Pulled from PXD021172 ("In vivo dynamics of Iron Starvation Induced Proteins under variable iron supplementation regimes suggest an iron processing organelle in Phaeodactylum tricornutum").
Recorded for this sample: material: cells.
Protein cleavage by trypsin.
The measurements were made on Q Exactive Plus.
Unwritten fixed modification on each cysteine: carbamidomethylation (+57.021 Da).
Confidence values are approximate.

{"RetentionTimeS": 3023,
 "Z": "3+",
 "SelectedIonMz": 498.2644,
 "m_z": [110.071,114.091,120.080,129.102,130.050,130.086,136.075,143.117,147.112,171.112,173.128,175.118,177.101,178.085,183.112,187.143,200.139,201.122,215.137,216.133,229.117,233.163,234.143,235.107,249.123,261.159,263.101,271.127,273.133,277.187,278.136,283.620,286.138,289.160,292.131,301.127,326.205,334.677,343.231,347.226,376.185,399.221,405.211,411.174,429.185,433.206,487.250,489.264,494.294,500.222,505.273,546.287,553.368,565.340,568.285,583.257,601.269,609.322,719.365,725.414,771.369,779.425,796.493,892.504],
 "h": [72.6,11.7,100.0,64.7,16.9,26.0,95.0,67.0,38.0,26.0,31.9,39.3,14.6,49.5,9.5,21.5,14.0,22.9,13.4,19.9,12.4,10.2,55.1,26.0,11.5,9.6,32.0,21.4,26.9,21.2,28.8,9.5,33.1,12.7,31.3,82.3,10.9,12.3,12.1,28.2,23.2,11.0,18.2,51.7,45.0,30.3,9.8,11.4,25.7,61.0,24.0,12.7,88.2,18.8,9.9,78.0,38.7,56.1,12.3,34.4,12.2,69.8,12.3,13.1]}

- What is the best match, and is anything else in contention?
  HYQATIGIDFLSK
Confidence: almost certain

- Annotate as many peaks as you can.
  Imm-H: 110.07
Imm-F: 120.08
y1-H2O: 129.10
y1-NH3: 130.09
Imm-Y: 136.08
int. IG-CO: 143.12
y1: 147.11
int. IG: 171.11
int. LS-CO: 173.13
int. LS-H2O: 183.11
int. TI-CO: 187.14
int. LS: 201.12
int. TI: 215.14
y2-H2O: 216.13
int. ID: 229.12
int. FL-CO: 233.16
y2: 234.14
int. DF-CO: 235.11
int. FL: 261.16
int. DF: 263.10
a2: 273.13
int. GID: 286.14
b5-H2O²⁺: 292.13
b2: 301.13
y3: 347.23
int. IDF: 376.19
int. IGID: 399.22
b3-H2O: 411.17
b3: 429.19
int. GIDF: 433.21
int. IDFL: 489.26
y4: 494.29
b4: 500.22
b5-H2O: 583.26
b5: 601.27
y5: 609.32
b7: 771.37
y7: 779.43
y8: 892.50